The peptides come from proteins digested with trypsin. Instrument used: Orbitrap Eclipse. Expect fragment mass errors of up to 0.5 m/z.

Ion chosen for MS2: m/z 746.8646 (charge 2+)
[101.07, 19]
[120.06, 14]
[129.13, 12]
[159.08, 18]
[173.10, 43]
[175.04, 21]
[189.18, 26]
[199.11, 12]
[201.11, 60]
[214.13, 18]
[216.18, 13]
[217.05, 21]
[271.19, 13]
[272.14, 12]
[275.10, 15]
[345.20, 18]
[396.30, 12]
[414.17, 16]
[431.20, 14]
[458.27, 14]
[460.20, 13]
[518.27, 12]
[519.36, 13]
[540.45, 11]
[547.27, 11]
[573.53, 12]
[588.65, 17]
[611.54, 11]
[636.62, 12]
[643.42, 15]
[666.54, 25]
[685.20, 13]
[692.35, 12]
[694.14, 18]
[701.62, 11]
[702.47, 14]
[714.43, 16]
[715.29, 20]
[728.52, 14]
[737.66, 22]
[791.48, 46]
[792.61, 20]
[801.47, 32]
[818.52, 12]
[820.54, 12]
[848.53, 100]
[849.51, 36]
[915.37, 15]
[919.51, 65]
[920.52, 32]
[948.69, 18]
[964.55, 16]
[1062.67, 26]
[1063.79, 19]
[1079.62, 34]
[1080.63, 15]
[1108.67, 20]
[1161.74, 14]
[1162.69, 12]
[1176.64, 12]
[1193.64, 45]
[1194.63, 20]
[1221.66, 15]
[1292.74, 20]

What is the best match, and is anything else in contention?
TVVNC[+57.0215]AGPFSDAVR, 99%

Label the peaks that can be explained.
175.04 -> y1+ | 345.20 -> y3+ | 460.20 -> y4+ | 547.27 -> y5+ | 791.48 -> y7+ | 848.53 -> y8+ | 919.51 -> y9+ | 1079.62 -> y10+ | 540.45 -> y10++ | 1193.64 -> y11+ | 1292.74 -> y12+ | 201.11 -> b2+ | 414.17 -> b4+ | 702.47 -> b7+ | 1176.64 -> y11-NH3+ | 173.10 -> a2+ | 396.30 -> b4-H2O+ or y7++ | 120.06 -> immonium F | 792.61 -> y7+ isotope | 849.51 -> y8+ isotope | 920.52 -> y9+ isotope | 1080.63 -> y10+ isotope | 1194.63 -> y11+ isotope

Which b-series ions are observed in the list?
b2, b4 and b7.